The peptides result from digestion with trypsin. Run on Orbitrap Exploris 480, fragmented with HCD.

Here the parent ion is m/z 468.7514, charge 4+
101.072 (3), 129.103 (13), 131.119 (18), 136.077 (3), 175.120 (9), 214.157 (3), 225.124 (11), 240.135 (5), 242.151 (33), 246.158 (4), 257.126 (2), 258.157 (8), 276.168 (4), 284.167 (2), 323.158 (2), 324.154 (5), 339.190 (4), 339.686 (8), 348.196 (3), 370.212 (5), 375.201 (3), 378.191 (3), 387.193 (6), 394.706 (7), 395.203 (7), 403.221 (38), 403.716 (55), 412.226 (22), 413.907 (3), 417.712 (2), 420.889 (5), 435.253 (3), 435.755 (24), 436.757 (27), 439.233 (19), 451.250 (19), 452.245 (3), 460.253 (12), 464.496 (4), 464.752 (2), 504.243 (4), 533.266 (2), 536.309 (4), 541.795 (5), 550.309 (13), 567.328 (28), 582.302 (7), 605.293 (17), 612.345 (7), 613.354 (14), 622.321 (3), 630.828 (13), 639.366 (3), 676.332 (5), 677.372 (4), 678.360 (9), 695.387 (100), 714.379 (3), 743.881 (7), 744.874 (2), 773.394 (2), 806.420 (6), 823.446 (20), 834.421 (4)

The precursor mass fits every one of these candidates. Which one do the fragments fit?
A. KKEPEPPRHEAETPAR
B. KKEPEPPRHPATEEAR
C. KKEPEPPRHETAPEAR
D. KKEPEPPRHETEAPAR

B (KKEPEPPRHPATEEAR).

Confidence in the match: 0.99
Labelled peaks: 242.151: b4^2, 605.293: y5, 129.103: b2^2, 550.309: b9^2, 630.828: y11^2, 175.120: y1, 582.302: y10^2, 612.345: b5, 743.881: y13^2, 387.193: y7^2, 541.795: b9-17^2, 676.332: y6, 420.889: y11^3, 246.158: y2, 504.243: y4, 464.496: precursor-17^4, 375.201: y3, 622.321: y11-17^2, 378.191: y7-18^2, 773.394: y7
Probable second peptide in the scan: IQQKYTR (2+, m/z 468.77): 276.168: y2, 370.212: b3, 439.233: y3, 567.328: y4, 695.387: y5, 823.446: y6